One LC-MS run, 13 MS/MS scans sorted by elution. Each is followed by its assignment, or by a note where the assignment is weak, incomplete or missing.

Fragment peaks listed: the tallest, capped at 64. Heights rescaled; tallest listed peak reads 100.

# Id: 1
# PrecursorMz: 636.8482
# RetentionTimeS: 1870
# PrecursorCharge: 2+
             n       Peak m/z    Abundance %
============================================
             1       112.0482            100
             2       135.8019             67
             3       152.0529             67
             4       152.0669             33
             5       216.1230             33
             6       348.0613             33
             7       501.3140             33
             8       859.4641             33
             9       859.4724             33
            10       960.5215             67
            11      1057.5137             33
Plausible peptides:
* SKPTGTEATRPK, probability 0.90
Molecular formula: C53H93N17O19
Intensity explained: 25%
Cleavages seen: 3 of 11
Measured neutral mass: 1271.682 Da
Fragment ions: [(501.3140, "y4"), (859.4641, "y8"), (960.5215, "y9")]

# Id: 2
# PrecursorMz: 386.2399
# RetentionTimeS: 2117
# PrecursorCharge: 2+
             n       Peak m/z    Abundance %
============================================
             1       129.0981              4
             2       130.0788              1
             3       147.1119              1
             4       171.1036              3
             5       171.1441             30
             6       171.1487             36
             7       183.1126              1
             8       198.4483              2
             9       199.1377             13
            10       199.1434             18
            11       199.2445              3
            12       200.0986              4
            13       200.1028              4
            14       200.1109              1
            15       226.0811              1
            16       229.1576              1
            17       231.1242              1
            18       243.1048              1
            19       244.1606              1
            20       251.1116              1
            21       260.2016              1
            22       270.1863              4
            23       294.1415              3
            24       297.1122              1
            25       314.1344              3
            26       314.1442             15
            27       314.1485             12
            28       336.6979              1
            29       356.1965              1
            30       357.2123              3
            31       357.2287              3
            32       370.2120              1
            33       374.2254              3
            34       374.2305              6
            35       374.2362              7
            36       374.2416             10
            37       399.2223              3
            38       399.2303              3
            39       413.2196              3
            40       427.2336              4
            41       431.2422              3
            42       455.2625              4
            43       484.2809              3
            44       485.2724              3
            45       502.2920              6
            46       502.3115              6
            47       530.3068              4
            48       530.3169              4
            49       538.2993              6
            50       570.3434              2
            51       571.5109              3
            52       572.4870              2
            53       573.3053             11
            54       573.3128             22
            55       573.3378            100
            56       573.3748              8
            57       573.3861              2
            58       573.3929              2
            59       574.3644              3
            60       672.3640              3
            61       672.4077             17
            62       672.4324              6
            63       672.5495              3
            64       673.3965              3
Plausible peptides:
* VVAQNIK, probability 0.99
Molecular formula: C34H62N10O10
Intensity explained: 50%
Cleavages seen: 6 of 6
Measured neutral mass: 770.465 Da
Fragment ions: [(147.1119, "y1"), (171.1487, "a2"), (199.1434, "b2"), (200.1028, "int(AQ)"), (260.2016, "y2"), (270.1863, "b3"), (314.1485, "int(AQN)"), (356.1965, "int(QNI)"), (357.2123, "y3-NH3"), (374.2416, "y3"), (427.2336, "int(AQNI)"), (485.2724, "y4-NH3"), (502.2920, "y4"), (573.3378, "y5"), (672.4077, "y6")]

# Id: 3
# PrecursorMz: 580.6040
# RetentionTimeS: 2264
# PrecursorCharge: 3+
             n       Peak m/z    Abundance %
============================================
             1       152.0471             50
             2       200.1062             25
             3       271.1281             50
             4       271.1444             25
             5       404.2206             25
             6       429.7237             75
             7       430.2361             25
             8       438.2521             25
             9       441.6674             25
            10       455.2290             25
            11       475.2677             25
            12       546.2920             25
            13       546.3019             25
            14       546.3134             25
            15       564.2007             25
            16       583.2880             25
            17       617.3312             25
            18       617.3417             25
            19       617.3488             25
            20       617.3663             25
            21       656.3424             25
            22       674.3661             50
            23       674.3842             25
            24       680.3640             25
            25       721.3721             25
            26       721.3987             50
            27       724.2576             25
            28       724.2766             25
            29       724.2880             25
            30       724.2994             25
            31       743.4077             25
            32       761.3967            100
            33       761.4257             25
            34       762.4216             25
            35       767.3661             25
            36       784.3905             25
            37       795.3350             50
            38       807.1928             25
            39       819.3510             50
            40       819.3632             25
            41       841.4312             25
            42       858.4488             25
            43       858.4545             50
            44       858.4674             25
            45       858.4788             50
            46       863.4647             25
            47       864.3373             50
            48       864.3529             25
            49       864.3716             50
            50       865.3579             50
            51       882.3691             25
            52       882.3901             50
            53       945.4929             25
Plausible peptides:
* RNS[+79.9663]GSAAASPSGAAAAASR, probability 0.60
* RNSGS[+79.9663]AAASPSGAAAAASR, probability 0.40
Too few site-determining ions to place the modification firmly.
Measured neutral mass: 1738.790 Da
Fragment ions for the first candidate: [(200.1062, "int(GAA)"), (271.1444, "int(GAAA)"), (404.2206, "y4"), (429.7237, "y10(2+)"), (455.2290, "int(PSGAAA)"), (475.2677, "y5"), (546.3019, "y6"), (564.2007, "b5-H2O"), (617.3417, "y7"), (656.3424, "y8-H2O"), (674.3661, "y8"), (724.2766, "b7"), (761.3967, "y9"), (784.3905, "b9-H3PO4"), (795.3350, "b8"), (841.4312, "y10-NH3"), (858.4488, "y10"), (864.3373, "b9-H2O"), (882.3691, "b9"), (945.4929, "y11")]

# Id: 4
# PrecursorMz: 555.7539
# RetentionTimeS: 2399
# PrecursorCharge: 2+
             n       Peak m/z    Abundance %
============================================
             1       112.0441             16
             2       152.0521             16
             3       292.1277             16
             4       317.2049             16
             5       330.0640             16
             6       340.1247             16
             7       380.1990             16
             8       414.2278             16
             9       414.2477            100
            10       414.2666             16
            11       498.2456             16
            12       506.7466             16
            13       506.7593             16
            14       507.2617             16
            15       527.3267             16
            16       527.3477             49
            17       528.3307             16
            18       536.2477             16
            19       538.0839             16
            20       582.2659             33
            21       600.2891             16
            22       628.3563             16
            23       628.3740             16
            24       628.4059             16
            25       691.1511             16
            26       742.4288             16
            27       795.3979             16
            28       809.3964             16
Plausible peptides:
* SGGS[+79.9663]NTLPAAR, probability 0.45
* S[+79.9663]GGSNTLPAAR, probability 0.45
Too few site-determining ions to place the modification firmly.
Measured neutral mass: 1109.493 Da
Fragment ions for the first candidate: [(414.2477, "y4"), (506.7593, "prec-H3PO4(2+)"), (507.2617, "prec-H3PO4(2+)+i"), (527.3267, "y5"), (628.3740, "y6"), (742.4288, "y7")]

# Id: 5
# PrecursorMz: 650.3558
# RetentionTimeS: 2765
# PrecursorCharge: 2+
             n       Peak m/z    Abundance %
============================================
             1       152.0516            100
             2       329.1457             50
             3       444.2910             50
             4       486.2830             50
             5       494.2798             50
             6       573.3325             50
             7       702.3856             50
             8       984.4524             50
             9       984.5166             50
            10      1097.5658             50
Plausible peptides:
* AQEIREEGVLR, probability 0.90
Molecular formula: C54H94N18O19
Intensity explained: 36%
Cleavages seen: 3 of 10
Measured neutral mass: 1298.697 Da
Fragment ions: [(329.1457, "b3"), (444.2910, "y4"), (486.2830, "y8(2+)"), (573.3325, "y5")]

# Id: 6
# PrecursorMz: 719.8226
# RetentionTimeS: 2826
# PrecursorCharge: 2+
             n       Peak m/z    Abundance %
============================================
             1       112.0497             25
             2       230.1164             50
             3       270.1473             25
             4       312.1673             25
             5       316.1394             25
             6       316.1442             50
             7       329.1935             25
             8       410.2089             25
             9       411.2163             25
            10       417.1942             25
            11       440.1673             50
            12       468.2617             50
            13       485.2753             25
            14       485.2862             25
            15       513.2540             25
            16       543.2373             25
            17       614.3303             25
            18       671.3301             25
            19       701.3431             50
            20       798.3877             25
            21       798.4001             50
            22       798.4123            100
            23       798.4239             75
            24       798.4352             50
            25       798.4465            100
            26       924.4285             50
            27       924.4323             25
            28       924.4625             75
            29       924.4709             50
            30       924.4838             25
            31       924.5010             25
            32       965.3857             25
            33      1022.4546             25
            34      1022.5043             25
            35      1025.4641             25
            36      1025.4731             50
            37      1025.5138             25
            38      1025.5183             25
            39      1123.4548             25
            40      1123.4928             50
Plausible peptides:
* SDITGS[+79.9663]PSEGVGPR, probability 0.90
Molecular formula: C55H92N17O26P
Intensity explained: 34%
Cleavages seen: 6 of 13
Measured neutral mass: 1437.631 Da
Fragment ions: [(312.1673, "y3-NH3"), (316.1442, "b3"), (329.1935, "y3"), (417.1942, "b4"), (468.2617, "y5-NH3"), (485.2862, "y5"), (513.2540, "y11-H3PO4(2+)"), (543.2373, "b6-H3PO4"), (614.3303, "y6"), (798.4123, "y8"), (924.4625, "y10-H3PO4"), (1025.5138, "y11-H3PO4"), (1123.4928, "y11")]

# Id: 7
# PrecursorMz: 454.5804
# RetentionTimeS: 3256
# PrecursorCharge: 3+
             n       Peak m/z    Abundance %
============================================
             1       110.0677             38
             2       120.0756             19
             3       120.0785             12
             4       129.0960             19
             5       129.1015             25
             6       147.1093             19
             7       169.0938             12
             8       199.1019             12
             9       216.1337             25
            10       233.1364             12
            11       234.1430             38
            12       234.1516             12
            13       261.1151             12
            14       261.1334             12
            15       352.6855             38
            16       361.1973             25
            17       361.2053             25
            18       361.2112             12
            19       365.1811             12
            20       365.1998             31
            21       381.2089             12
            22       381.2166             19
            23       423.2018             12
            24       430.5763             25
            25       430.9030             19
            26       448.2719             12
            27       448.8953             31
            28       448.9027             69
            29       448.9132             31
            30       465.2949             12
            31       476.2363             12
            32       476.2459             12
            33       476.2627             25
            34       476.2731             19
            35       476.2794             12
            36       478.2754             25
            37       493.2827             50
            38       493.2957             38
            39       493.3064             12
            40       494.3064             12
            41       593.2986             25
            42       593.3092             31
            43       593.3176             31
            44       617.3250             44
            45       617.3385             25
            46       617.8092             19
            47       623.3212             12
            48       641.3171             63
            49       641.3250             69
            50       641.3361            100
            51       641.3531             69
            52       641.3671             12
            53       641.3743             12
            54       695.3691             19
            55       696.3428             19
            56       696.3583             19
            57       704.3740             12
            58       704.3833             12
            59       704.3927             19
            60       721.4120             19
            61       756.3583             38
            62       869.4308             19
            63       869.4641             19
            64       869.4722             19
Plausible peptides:
* KGLGHIDPYFSK, probability 0.99
Molecular formula: C64H96N16O17
Intensity explained: 36%
Cleavages seen: 6 of 11
Measured neutral mass: 1360.719 Da
Fragment ions: [(120.0785, "immonium F"), (129.1015, "y1-H2O"), (169.0938, "b2-NH3"), (216.1337, "y2-H2O"), (234.1430, "y2"), (352.6855, "b7-NH3(2+)"), (361.2053, "b7(2+)"), (381.2166, "y3"), (423.2018, "int(GHID)"), (448.9027, "prec-NH3(3+)"), (465.2949, "a5"), (476.2627, "b5-NH3"), (493.2827, "b5"), (617.3250, "y11(2+)"), (623.3212, "y5-H2O"), (641.3250, "y5"), (704.3740, "b7-NH3"), (721.4120, "b7"), (756.3583, "y6"), (869.4308, "y7")]

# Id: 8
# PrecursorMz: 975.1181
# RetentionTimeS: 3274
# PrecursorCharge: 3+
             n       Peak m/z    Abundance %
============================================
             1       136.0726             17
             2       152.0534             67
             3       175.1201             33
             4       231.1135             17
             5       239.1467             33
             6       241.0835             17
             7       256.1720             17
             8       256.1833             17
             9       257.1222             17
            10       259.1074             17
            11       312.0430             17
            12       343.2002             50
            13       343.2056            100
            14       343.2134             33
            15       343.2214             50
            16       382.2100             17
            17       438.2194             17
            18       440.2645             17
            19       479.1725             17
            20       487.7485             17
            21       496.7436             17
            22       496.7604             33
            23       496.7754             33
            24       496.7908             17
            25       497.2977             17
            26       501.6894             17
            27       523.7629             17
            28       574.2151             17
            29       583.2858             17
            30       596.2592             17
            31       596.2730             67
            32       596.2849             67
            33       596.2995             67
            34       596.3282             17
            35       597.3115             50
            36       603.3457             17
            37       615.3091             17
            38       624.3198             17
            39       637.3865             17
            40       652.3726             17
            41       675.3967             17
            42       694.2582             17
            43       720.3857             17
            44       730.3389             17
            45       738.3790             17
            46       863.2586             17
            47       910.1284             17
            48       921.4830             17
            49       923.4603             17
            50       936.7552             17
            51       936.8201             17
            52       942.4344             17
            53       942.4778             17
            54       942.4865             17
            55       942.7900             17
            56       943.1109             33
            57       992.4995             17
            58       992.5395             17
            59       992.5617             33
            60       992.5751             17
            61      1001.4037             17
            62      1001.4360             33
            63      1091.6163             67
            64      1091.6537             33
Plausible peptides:
* VRPSPQQQAVLYDEAAAGGS[+79.9663]HGNS[+79.9663]PAR, probability 0.80
* VRPSPQQQAVLY[+79.9663]DEAAAGGSHGNS[+79.9663]PAR, probability 0.05
Too few site-determining ions to place the modification firmly.
Measured neutral mass: 2922.332 Da
Fragment ions for the first candidate: [(175.1201, "y1"), (239.1467, "b2-NH3"), (256.1720, "b2"), (257.1222, "int(AAGG)"), (343.2056, "y3"), (440.2645, "b4"), (496.7604, "b9(2+)"), (583.2858, "y6-H3PO4"), (921.4830, "b8"), (942.4344, "prec-H3PO4(3+)"), (992.5395, "b9"), (1001.4037, "y10-H3PO4"), (1091.6163, "b10")]

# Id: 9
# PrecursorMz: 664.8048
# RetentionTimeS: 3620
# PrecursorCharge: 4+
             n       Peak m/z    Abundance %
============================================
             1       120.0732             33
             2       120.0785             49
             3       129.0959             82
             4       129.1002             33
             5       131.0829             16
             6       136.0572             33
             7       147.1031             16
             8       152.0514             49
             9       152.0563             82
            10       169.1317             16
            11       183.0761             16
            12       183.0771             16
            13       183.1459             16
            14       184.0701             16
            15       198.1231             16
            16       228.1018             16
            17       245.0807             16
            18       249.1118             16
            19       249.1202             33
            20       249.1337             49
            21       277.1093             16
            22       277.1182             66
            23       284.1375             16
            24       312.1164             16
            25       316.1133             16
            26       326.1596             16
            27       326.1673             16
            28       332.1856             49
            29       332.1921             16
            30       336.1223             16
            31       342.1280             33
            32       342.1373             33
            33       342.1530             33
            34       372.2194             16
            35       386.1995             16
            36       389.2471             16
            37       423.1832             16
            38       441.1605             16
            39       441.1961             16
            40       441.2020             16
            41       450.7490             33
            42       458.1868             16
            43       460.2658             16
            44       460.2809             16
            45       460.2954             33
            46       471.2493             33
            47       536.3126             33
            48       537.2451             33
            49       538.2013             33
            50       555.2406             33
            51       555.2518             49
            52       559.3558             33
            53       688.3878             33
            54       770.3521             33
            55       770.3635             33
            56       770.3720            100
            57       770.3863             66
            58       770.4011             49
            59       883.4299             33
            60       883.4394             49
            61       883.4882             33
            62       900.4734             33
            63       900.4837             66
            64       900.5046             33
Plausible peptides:
* SKPLDNDIFEAEDS[+79.9663]DPDEVKNAK, probability 0.85
* S[+79.9663]KPLDNDIFEAEDSDPDEVKNAK, probability 0.05
Too few site-determining ions to place the modification firmly.
Molecular formula: C109H171N28O47P
Intensity explained: 21%
Cleavages seen: 7 of 22
Measured neutral mass: 2655.190 Da
Fragment ions for the first candidate: [(120.0785, "immonium F"), (129.1002, "y1-H2O"), (198.1231, "b2-H2O"), (332.1921, "y3"), (450.7490, "y8(2+)"), (460.2809, "y4"), (559.3558, "y5"), (688.3878, "y6"), (770.3720, "b7"), (883.4394, "b8"), (900.4734, "y8")]

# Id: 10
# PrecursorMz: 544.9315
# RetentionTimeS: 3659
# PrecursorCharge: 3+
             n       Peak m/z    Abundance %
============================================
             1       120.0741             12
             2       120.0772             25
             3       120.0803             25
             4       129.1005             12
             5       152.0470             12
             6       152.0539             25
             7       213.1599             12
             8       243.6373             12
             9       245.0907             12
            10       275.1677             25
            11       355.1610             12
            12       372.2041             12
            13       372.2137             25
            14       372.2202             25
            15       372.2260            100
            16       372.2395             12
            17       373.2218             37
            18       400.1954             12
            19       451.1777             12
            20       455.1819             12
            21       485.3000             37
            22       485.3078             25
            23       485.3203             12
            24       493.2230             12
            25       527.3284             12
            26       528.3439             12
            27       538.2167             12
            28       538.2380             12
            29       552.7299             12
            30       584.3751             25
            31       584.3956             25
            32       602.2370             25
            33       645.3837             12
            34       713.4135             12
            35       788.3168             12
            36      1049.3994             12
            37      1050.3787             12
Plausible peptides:
* M[+15.9949]PGANDFGNEVIPGAK, probability 0.90
Molecular formula: C70H109N19O24S
Intensity explained: 36%
Cleavages seen: 6 of 15
Measured neutral mass: 1631.773 Da
Fragment ions: [(120.0803, "immonium F"), (129.1005, "y1-H2O"), (245.0907, "b2"), (275.1677, "y3"), (372.2260, "y4"), (485.3078, "y5"), (584.3751, "y6"), (713.4135, "y7"), (788.3168, "b8-H2O"), (1049.3994, "b10")]

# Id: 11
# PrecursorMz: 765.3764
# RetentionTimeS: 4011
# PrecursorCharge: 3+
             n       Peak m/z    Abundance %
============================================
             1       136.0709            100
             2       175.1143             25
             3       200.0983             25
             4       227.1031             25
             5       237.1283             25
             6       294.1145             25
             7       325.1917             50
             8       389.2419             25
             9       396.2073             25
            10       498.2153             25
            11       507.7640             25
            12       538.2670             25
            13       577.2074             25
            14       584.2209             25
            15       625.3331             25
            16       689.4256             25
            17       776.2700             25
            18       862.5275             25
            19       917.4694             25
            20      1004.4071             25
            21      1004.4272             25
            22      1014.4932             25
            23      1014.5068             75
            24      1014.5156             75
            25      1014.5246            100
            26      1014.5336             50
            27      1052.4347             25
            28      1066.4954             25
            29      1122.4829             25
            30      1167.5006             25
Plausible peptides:
* EM[+15.9949]YHAAGVEYLPEAEAQIEK, probability 0.90
Molecular formula: C101H152N24O35S
Intensity explained: 21%
Cleavages seen: 6 of 19
Measured neutral mass: 2293.107 Da
Fragment ions: [(389.2419, "y3"), (507.7640, "y9(2+)"), (577.2074, "b4"), (917.4694, "y8"), (1004.4071, "b9"), (1014.5068, "y9"), (1167.5006, "b10")]

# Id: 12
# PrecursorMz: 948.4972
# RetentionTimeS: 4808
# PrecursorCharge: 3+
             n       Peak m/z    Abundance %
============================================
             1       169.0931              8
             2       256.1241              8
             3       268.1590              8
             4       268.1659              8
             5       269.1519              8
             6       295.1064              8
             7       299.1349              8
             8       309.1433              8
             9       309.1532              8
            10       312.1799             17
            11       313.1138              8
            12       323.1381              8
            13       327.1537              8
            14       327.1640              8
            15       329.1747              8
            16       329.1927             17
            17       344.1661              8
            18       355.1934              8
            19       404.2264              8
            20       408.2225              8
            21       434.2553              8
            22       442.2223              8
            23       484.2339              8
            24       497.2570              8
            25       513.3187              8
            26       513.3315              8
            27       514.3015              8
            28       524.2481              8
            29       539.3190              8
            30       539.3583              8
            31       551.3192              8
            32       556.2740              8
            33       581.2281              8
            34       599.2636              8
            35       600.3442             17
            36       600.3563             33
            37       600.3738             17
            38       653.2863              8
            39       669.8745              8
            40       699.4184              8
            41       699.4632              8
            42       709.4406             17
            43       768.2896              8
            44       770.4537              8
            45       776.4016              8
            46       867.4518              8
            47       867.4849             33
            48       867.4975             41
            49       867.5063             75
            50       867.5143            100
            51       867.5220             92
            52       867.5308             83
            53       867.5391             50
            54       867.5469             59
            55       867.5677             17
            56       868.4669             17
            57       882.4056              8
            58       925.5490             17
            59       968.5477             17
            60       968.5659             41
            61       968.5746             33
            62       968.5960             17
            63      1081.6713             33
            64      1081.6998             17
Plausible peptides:
* ADSAGSGAAGLRPSAS[+79.9663]VNLLTPAVSAIPGR, probability 0.30
* ADS[+79.9663]AGSGAAGLRPSASVNLLTPAVSAIPGR, probability 0.25
* ADSAGSGAAGLRPS[+79.9663]ASVNLLTPAVSAIPGR, probability 0.15
* ADSAGS[+79.9663]GAAGLRPSASVNLLTPAVSAIPGR, probability 0.15
* other, probability 0.15
Too few site-determining ions to place the modification firmly.
Measured neutral mass: 2842.470 Da
Fragment ions for the first candidate: [(329.1927, "y3"), (434.2553, "y9(2+)"), (513.3187, "y5"), (556.2740, "b13(2+)"), (600.3442, "y6"), (699.4184, "y7"), (770.4537, "y8"), (867.5063, "y9"), (968.5477, "y10")]

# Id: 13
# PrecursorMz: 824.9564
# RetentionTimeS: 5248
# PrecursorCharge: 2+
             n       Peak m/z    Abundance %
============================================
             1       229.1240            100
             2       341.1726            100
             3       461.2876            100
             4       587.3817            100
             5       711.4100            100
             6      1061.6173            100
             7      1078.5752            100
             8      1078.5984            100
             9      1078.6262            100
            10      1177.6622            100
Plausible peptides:
* GIGPFVSEQFVEIVK, probability 0.60
* other, probability 0.40
Measured neutral mass: 1647.898 Da
Fragment ions: [(587.3817, "y5"), (1078.5752, "y9"), (1177.6622, "y10")]

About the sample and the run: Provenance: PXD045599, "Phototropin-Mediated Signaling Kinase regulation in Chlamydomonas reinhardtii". Sample from Chlamydomonas reinhardtii. The proteins underwent trypsin digestion. The instrument used was TripleTOF 5600.